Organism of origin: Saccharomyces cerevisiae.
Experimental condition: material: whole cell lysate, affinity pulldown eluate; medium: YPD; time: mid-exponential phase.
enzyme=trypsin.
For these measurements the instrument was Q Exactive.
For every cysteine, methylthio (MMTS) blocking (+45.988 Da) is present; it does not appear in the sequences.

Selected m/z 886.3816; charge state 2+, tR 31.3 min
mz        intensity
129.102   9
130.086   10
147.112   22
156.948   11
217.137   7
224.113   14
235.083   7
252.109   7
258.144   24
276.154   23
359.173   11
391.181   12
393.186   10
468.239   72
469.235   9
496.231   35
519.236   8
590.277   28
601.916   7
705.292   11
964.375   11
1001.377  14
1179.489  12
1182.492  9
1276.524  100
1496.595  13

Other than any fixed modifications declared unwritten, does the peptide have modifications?
Nope.

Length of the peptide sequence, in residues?
A total of 16 residues.

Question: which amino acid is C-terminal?
K, that is, lysine.

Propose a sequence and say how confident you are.
MLNHPSQGSDDAQDEK
Probability: 99%
Could also be: nothing close

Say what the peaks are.
129.102,y1-H2O+
130.086,y1-NH3+
147.112,y1+
217.137,a2+
224.113,NH-CO internal
252.109,NH internal
258.144,y2-H2O+
276.154,y2+
359.173,b3+
391.181,y3+
468.239,a4+
496.231,b4+
519.236,y4+
590.277,y5+
705.292,y6+
964.375,y9+
1179.489,y11+
1182.492,b11+
1276.524,y12+
1496.595,b14+

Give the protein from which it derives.
Peptide transporter PTR2 (PTR2, P32901), residues 1 to 16.

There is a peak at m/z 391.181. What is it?
The ion at m/z 391.181 is y3+, corresponding to the last 3 residues (DEK), charge 1+.